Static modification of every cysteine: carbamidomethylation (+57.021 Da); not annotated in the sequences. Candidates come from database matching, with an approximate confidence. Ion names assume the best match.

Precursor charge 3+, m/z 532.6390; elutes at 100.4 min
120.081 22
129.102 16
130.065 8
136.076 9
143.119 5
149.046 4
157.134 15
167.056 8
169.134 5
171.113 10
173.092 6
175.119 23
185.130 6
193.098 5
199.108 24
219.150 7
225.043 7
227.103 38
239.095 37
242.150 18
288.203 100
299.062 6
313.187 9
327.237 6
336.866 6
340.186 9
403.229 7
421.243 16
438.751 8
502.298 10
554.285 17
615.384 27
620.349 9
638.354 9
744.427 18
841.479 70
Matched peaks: 143.119: int(GI-CO); 157.134: a2; 171.113: int(GI); 175.119: y1; 185.130: b2; 199.108: int(PE-CO); 227.103: int(PE); 242.150: b3; 288.203: y2; 313.187: int(AGIA); 340.186: int(PEI); 403.229: y3; 421.243: y7++; 502.298: y4; 554.285: int(PEIVD); 615.384: y5; 638.354: b7-H2O; 744.427: y6; 841.479: y7
Call: LAGIAETVPEIVDIR (very high)
Mods: none; Chemical formula: C71H122N18O23; Error: +1.3 ppm; Share of listed intensity explained: 72%; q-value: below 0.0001; From protein: 4-aminobutyrate aminotransferase apoenzyme (Pden_2338, A1B4I5); Residues the ladder does not order: L1-A2, I4-V8

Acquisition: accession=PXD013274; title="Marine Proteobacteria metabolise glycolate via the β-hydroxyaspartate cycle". Organism of origin: Paracoccus denitrificans PD1222. Digestion: trypsin. Acquisition was done on Q Exactive.